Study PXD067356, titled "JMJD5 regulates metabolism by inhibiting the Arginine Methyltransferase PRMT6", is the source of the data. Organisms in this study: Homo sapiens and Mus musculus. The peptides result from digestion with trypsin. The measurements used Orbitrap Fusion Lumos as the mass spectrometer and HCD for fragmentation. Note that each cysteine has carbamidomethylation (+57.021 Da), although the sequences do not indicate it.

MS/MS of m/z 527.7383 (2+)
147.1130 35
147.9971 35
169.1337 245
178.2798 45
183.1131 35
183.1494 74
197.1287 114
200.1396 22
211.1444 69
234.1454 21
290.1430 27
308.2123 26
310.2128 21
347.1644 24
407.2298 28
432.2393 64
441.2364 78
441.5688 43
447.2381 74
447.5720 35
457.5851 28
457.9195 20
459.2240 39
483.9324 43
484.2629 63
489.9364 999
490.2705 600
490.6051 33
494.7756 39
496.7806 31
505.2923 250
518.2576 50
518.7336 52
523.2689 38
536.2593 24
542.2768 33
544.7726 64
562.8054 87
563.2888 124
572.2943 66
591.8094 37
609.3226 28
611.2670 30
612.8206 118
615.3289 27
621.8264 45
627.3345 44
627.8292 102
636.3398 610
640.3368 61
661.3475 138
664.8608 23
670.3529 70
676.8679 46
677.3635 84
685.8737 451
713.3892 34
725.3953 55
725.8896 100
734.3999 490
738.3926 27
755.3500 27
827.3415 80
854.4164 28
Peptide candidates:
1. QVSEDDFSK, probability 0.90
Modifications: none
Formula: C44H67N11O19
Precursor error: +0.5 ppm
Intensity explained: 4%
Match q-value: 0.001
Protein: Lung adenoma susceptibility protein 2 (LAS2, Q8IYD9)
Location: 325-333
Protein's organism: Homo sapiens
Order taken from the database: Q1-V2, S3-E4, D5-F7
Peaks accounted for: y1 = 147.11, a2 = 200.14, y2 = 234.15, precursor-H2O++ = 518.73, y5 = 611.27, y7 = 827.34